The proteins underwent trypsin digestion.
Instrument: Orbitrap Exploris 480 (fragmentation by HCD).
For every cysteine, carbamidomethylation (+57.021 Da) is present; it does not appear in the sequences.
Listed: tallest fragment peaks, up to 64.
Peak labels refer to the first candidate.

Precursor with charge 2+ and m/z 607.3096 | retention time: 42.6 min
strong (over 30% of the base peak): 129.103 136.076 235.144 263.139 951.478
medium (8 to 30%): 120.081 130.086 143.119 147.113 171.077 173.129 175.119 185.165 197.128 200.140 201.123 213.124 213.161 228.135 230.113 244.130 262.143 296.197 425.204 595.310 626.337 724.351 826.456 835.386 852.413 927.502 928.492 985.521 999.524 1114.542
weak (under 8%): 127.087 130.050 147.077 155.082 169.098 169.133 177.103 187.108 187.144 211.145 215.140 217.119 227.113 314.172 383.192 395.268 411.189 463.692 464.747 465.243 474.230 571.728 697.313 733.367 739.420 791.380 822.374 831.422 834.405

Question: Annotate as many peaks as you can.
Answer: [(147.11, "y1 +K"), (262.14, "y2 +D"), (425.20, "y3 +Y"), (595.31, "y5 +GI"), (724.35, "y6 +E"), (852.41, "y7 +Q"), (951.48, "y8 +V"), (1114.54, "y9 +Y"), (263.14, "b2 +VY"), (129.10, "y1-H2O"), (130.09, "y1-NH3"), (244.13, "y2-H2O"), (834.41, "y7-H2O"), (835.39, "y7-NH3"), (235.14, "a2"), (200.14, "internal VQ-CO"), (228.14, "internal VQ"), (136.08, "Imm-Y")]

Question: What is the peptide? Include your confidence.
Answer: VYVQEGIYDK (high, 99%)

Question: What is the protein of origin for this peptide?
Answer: aldehyde dehydrogenase (NAD(+)) (SEUCBS140593_003430, A0ABP0BG01, Sporothrix eucalyptigena), residues 312 to 321 (not unique: other genes encoding it, 1).

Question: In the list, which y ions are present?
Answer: y1, y2, y3, y5, y6, y7, y8 and y9.

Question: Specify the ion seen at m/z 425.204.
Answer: The peak at m/z 425.204 is the ion y3, which here means the last 3 residues (YDK), charge 1+.

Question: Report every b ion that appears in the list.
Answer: b2.